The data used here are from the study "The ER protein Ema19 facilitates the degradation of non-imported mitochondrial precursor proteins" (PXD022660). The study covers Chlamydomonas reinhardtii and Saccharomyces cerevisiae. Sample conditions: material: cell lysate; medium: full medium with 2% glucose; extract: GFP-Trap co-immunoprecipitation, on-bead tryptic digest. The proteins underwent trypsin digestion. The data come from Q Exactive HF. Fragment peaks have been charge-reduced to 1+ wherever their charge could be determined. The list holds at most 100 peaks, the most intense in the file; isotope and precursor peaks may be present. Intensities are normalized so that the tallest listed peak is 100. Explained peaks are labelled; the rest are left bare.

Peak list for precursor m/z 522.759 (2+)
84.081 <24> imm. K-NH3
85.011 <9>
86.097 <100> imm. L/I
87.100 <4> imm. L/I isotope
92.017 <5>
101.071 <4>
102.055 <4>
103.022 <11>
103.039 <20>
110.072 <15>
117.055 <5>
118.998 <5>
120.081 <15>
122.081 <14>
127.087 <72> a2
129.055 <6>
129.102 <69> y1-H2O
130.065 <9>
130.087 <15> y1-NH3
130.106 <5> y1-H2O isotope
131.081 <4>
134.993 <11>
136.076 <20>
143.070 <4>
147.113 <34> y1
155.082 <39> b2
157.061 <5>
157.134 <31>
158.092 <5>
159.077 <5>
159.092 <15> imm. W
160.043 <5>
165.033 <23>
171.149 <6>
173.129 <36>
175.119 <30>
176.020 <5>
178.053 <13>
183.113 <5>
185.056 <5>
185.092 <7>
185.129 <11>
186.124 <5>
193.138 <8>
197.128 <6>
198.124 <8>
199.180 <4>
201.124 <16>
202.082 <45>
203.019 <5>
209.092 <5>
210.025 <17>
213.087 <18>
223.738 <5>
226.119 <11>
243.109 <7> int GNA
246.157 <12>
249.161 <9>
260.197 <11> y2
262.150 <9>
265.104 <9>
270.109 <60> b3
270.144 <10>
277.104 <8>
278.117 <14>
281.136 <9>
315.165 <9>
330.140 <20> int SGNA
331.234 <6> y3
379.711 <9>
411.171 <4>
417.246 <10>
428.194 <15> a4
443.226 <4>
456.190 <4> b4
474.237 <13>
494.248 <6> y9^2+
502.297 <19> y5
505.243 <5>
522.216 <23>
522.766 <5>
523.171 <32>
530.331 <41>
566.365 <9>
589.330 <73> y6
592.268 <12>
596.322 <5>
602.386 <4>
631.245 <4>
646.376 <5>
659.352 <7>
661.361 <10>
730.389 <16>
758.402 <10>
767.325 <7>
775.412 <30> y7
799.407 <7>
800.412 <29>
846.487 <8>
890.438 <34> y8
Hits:
* GPDWSGNAIK (99%)
Modifications: none; Molecular formula: C46H69N13O15; Calculated mass: 1043.5036 Da; Backbone bonds with an ion: 8 of 9; Residues whose order the peaks leave open: G6-N7